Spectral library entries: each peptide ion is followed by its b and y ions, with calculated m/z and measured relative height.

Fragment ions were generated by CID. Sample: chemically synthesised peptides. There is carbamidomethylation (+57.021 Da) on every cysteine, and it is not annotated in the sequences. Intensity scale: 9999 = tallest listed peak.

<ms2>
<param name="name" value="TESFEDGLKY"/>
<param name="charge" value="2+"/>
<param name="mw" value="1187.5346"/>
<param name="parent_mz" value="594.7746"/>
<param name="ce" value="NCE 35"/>
<mz>182.081 231.098 310.176 318.130 423.260 465.198 479.729 480.282 504.238 544.251 709.268 724.351 766.289 871.420 879.373 958.452 1007.468</mz>
<rel_int>900 3200 2400 500 100 200 300 1100 1400 200 600 1200 100 1400 3401 9999 2900</rel_int>
<ann>"y1" "b2" "y2" "b3" "y3" "b4" "y8²⁺" "y4" "b9²⁺" "y9²⁺" "b6" "y6" "b7" "y7" "b8" "y8" "b9"</ann>
</ms2>

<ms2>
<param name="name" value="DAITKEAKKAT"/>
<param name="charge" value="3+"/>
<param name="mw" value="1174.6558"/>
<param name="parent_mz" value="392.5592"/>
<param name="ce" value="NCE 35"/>
<mz>160.102 187.071 259.668 300.155 319.198 324.190 365.193 401.203 438.761 447.293 493.287 495.303 518.330 529.298 530.822 647.372 658.341</mz>
<rel_int>100 1600 4899 400 300 200 200 100 5097 300 300 9999 100 1300 800 300 900</rel_int>
<ann>"y3²⁺" "b2" "y5²⁺" "b3" "y3" "y6²⁺" "b7²⁺" "b4" "y8²⁺" "y4" "b9²⁺" "y9²⁺" "y5" "b5" "y10²⁺" "y6" "b6"</ann>
</ms2>

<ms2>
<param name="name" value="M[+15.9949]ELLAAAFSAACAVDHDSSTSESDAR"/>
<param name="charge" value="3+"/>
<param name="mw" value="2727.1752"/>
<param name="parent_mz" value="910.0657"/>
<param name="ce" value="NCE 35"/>
<mz>277.085 390.169 470.204 503.253 574.291 596.247 645.328 653.761 664.290 703.295 716.365 738.813 765.337 818.829 837.884 852.369 854.347 863.433 889.866 895.398 933.382 939.401 950.465 982.430 1006.916 1021.502 1032.954 1042.435 1054.428 1076.470 1077.953 1092.539 1113.472 1140.991 1170.014 1184.507 1191.487 1226.556 1242.021 1277.539 1291.077 1306.514 1422.676</mz>
<rel_int>300 1700 100 500 500 100 600 200 200 100 600 300 200 500 400 500 1999 600 1600 400 2099 400 300 100 3999 200 100 5297 200 300 6899 300 9999 200 7997 100 300 3401 300 100 200 200 100</rel_int>
<ann>"b2" "b3" "y9²⁺" "b4" "b5" "y11²⁺" "b6" "y12²⁺" "y6" "y13²⁺" "b7" "y14²⁺" "y7" "y15²⁺" "b16²⁺" "y8" "y16²⁺" "b8" "y17²⁺" "b17²⁺" "y18²⁺" "y9" "b9" "b19²⁺" "y19²⁺" "b10" "b20²⁺" "y20²⁺" "y10" "b21²⁺" "y21²⁺" "b11" "y22²⁺" "b22²⁺" "y23²⁺" "b23²⁺" "y11" "y24²⁺" "b24²⁺" "b25²⁺" "y25²⁺" "y12" "b14"</ann>
</ms2>

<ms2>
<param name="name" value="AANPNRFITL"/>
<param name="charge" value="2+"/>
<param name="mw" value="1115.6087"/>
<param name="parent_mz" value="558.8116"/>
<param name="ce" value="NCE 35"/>
<mz>233.150 257.124 346.234 382.227 430.753 442.741 487.775 493.302 523.293 624.321 649.403 763.446 771.390 860.499 884.474 974.542 985.521</mz>
<rel_int>5400 700 300 200 800 1400 3501 9398 500 700 100 100 700 3100 9999 300 700</rel_int>
<ann>"y2" "b3" "y3" "y6²⁺" "y7²⁺" "b8²⁺" "y8²⁺" "y4" "y9²⁺" "b6" "y5" "y6" "b7" "y7" "b8" "y8" "b9"</ann>
</ms2>

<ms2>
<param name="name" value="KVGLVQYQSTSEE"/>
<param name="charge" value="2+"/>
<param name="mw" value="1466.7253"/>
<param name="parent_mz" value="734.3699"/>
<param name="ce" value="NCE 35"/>
<mz>228.171 277.103 364.135 398.276 465.183 497.345 502.282 552.215 552.806 596.322 625.403 660.843 680.273 788.466 843.337 916.525 971.395 1003.557 1070.464 1104.605 1183.548 1191.637 1240.569 1320.679 1339.638</mz>
<rel_int>200 700 1899 1999 1000 6298 100 4099 900 900 5898 6401 3401 5297 5400 9999 5097 3601 2500 6298 300 4599 1600 1200 200</rel_int>
<ann>"b2" "y2" "y3" "b4" "y4" "b5" "b9²⁺" "y5" "b10²⁺" "b11²⁺" "b6" "b12²⁺" "y6" "b7" "y7" "b8" "y8" "b9" "y9" "b10" "y10" "b11" "y11" "b12" "y12"</ann>
</ms2>

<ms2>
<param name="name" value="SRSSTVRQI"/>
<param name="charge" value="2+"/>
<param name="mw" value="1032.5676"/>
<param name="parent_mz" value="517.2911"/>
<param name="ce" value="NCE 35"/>
<mz>209.606 244.140 260.160 331.172 387.714 416.262 418.204 451.744 473.775 616.378 618.321 703.410 774.422 790.442</mz>
<rel_int>400 1800 300 600 9999 1400 400 6201 500 1400 2800 2400 1000 6401</rel_int>
<ann>"b4²⁺" "b2" "y2" "b3" "b7²⁺" "y3" "b4" "b8²⁺" "y8²⁺" "y5" "b6" "y6" "b7" "y7"</ann>
</ms2>

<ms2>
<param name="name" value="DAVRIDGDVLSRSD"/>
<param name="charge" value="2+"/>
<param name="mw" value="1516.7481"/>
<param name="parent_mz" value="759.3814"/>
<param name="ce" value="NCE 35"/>
<mz>442.241 464.210 555.325 577.294 616.815 649.347 666.349 670.352 676.362 692.863 701.868 727.373 842.400 848.411 941.469 963.438 1054.553 1076.522 1141.585</mz>
<rel_int>300 200 800 300 200 1300 300 3999 4199 1100 9999 700 3701 4199 500 700 600 700 200</rel_int>
<ann>"b4" "y4" "b5" "y5" "y11²⁺" "b12²⁺" "y12²⁺" "b6" "y6" "b13²⁺" "y13²⁺" "b7" "b8" "y8" "b9" "y9" "b10" "y10" "b11"</ann>
</ms2>

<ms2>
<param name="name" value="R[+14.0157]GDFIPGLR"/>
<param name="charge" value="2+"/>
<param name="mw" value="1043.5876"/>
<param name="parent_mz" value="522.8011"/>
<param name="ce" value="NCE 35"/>
<mz>175.119 221.642 228.146 245.624 288.203 343.172 345.224 379.203 409.232 435.745 437.743 442.277 490.241 555.361 603.325 700.378 702.430 757.399 817.457 870.483 874.478</mz>
<rel_int>2099 100 600 400 100 7597 200 200 200 200 300 3100 2300 600 7201 200 9999 1400 700 3899 1999</rel_int>
<ann>"y1" "y4²⁺" "b2" "b4²⁺" "y2" "b3" "y3" "b7²⁺" "y7²⁺" "b8²⁺" "y8²⁺" "y4" "b4" "y5" "b5" "b6" "y6" "b7" "y7" "b8" "y8"</ann>
</ms2>

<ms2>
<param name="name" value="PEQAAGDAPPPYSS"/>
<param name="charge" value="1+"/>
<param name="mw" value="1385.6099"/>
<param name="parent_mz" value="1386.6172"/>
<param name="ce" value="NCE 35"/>
<mz>453.198 550.251 554.257 647.304 669.284 718.341 740.321 837.374 890.389 961.426 1032.463 1194.543 1281.575</mz>
<rel_int>400 1999 100 9999 400 1700 700 400 100 200 200 300 300</rel_int>
<ann>"y4" "y5" "b6" "y6" "b7" "y7" "b8" "b9" "y9" "y10" "y11" "b12" "b13"</ann>
</ms2>